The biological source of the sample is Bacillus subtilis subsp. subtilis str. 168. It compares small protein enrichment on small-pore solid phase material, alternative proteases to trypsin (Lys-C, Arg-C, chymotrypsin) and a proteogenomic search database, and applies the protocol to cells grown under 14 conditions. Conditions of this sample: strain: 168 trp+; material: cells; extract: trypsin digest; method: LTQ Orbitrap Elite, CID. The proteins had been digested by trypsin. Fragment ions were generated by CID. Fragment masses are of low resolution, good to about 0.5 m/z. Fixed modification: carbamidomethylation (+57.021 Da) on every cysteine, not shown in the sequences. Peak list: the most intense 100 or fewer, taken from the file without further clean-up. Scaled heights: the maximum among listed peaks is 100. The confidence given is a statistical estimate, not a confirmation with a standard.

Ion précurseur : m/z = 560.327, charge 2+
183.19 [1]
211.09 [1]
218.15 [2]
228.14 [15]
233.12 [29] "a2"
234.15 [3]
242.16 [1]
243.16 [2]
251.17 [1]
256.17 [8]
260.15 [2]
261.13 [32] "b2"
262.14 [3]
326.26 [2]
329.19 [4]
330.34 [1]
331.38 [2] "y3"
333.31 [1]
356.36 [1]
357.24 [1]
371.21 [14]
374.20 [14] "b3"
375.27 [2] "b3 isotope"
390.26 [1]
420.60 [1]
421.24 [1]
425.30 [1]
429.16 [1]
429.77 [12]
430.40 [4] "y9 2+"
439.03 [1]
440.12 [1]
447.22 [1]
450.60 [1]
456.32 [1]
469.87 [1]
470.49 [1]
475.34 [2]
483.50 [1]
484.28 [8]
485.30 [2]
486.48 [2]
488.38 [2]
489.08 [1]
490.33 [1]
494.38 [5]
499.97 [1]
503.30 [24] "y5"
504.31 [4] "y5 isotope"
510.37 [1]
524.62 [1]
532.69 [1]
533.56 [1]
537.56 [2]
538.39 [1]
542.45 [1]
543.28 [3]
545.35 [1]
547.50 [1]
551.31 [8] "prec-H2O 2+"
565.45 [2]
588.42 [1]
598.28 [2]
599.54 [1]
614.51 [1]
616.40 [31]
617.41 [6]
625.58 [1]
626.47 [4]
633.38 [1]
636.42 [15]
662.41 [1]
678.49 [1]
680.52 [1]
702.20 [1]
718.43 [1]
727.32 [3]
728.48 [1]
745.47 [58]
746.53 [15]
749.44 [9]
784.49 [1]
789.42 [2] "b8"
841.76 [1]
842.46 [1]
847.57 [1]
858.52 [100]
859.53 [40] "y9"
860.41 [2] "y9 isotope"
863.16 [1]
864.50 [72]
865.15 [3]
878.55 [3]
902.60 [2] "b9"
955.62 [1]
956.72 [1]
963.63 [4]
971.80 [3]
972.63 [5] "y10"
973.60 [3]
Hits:
1. M[+15.9949]LLVSGTALAK (confidence 90%)
Modified residues: oxidation on M1
Formula: C49H90N12O15S
Calculated mass: 1118.6369 Da
Intensity explained: 27%
Cleavages seen: 6 of 10
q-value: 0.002
From protein: 5-dehydro-2-deoxygluconokinase (iolC, P42414)
Organism: Bacillus subtilis